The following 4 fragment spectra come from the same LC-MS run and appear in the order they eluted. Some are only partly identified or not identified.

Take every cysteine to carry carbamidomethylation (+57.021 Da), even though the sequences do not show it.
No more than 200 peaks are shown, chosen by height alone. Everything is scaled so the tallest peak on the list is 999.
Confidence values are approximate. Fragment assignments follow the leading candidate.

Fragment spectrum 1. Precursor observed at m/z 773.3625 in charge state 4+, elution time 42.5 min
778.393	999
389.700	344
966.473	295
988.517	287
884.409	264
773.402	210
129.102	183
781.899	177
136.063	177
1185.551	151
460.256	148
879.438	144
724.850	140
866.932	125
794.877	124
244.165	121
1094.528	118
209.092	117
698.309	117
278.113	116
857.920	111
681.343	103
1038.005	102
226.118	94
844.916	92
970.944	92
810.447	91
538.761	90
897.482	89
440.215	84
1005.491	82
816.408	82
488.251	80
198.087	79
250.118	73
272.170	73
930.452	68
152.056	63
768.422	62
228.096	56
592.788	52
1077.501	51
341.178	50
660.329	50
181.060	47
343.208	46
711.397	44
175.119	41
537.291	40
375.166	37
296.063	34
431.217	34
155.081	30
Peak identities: 175.12 y1 +R; 272.17 y2 +P; 343.21 y3 +A; 537.29 y5 +GH; 681.34 y7 +GS; 341.18 y7^2+; 778.39 y8 +P; 389.70 y8^2+; 879.44 y9 +T; 966.47 y10 +S; 1094.53 y11 +Q; 296.06 b2 +QS[+79.9663]; 431.22 y9-H2O^2+; 1077.50 y11-NH3; 538.76 y11-H2O^2+; 724.85 y15-H2O^2+; 198.09 b2-H3PO4; 155.08 internal PG; 440.22 internal PGLGD; 698.31 internal PGREEE
Match: QS[+79.9663]PPLPGREEEPGLGDSGIQSTPGSGHAPR
Confidence: 85%
Could also be: QSPPLPGREEEPGLGDS[+79.9663]GIQSTPGSGHAPR (5%)
The doubt is over which residue is modified.

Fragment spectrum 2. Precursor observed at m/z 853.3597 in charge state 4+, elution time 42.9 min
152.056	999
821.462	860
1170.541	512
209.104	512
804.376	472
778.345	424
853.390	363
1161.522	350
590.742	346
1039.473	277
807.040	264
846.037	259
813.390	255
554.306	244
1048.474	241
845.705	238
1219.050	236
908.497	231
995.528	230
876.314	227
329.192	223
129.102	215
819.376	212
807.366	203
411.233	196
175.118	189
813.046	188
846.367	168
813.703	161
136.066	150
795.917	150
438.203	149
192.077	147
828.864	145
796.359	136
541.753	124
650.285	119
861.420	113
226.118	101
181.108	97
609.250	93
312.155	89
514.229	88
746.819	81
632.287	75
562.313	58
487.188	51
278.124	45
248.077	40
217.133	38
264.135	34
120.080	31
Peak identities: 175.12 y1 +R; 554.31 y4 +HLE; 821.46 y7 +PGI; 411.23 y7^2+; 908.50 y8 +S; 995.53 y9 +S; 562.31 y10^2+ +K; 845.71 y23^3+; 209.10 b2 +AH; 876.31 b7; 487.19 b8^2+ +P; 609.25 b10^2+ +PF; 861.42 y16-H3PO4^2+; 1048.47 y20-H3PO4^2+; 1170.54 y22-H3PO4^2+; 1219.05 y23-H3PO4^2+; 278.12 b3-H3PO4; 650.29 b6-H3PO4; 778.35 b7-H3PO4; 438.20 b8-H3PO4^2+; 181.11 a2; 828.86 precursor-H3PO4^4+; 226.12 internal QP; 514.23 internal PPFGD; 120.08 immonium F; 846.04 y23^3+ isotope; 846.37 y23^3+ 2nd isotope
Match: AHS[+79.9663]EKDQPPFGDSDDS[+79.9663]VEADKSSPGIHLER
Confidence: 70%
Could also be: AHS[+79.9663]EKDQPPFGDS[+79.9663]DDSVEADKSSPGIHLER (15%)
The doubt is over which residue is modified.

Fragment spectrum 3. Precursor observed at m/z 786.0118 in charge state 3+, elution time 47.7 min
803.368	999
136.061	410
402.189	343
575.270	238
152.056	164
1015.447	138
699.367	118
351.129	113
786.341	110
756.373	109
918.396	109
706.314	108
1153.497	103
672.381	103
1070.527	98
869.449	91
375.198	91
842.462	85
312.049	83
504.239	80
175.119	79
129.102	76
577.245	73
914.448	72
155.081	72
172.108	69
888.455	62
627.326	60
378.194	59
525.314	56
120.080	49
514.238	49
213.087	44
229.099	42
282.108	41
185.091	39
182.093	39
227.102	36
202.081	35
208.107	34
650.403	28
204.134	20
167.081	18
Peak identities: 175.12 y1 +R; 375.20 y3 +AE; 504.24 y4 +E; 575.27 y5 +A; 706.31 y6 +M; 803.37 y7 +P; 402.19 y7^2+; 918.40 y8 +D; 1015.45 y9 +P; 182.09 b2-H2O; 514.24 b5-NH3; 627.33 b6-NH3; 756.37 b7-NH3; 378.19 b7-H2O^2+; 869.45 b8-NH3; 1070.53 b10-NH3; 172.11 a2; 185.09 internal PD-CO; 202.08 internal SN; 213.09 internal PD; 229.10 internal PM
Match: QAPPHIELSNSS[+79.9663]PDPMAEAER
Confidence: 70%
Could also be: QAPPHIELSNS[+79.9663]SPDPMAEAER (15%)
The doubt is over which residue is modified.

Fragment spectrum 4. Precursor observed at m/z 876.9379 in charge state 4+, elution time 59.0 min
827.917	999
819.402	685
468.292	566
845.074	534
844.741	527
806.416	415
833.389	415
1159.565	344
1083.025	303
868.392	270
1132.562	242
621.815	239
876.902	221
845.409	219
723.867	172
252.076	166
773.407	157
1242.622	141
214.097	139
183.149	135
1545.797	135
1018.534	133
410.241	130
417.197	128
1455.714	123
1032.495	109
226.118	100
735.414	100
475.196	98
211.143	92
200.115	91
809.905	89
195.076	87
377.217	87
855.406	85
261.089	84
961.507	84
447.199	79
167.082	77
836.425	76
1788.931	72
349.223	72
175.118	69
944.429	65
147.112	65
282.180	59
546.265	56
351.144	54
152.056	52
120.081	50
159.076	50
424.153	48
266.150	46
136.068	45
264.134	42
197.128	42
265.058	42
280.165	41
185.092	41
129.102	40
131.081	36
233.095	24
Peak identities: 175.12 y1 +R; 468.29 y4 +PPV; 833.39 y7 +PST[+79.9663]; 417.20 y7^2+; 1032.50 y9 +AQ; 1242.62 y11 +PL; 621.82 y11^2+; 1018.53 y19^2+; 735.41 y7-H3PO4; 944.43 y8-NH3; 226.12 b3-H2O; 836.43 b17-H3PO4^2+; 282.18 internal PLA; 410.24 internal PQAL; 475.20 internal T[+79.9663]PPV
Match: GSVPS[+79.9663]PSPRPQALDATQVPSPLPLAQPST[+79.9663]PPVR
Confidence: 20%
Could also be: GSVPSPS[+79.9663]PRPQALDATQVPSPLPLAQPST[+79.9663]PPVR (15%); GSVPS[+79.9663]PSPRPQALDATQVPSPLPLAQPS[+79.9663]TPPVR (10%); GSVPSPS[+79.9663]PRPQALDATQVPSPLPLAQPS[+79.9663]TPPVR (5%)
The doubt is over which residue is modified.

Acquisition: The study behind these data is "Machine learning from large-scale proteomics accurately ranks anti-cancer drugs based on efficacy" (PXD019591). This one is from Homo sapiens. Conditions of this sample: material: cancer cell line. The enzyme used for digestion was trypsin. Data were collected on Q Exactive Plus.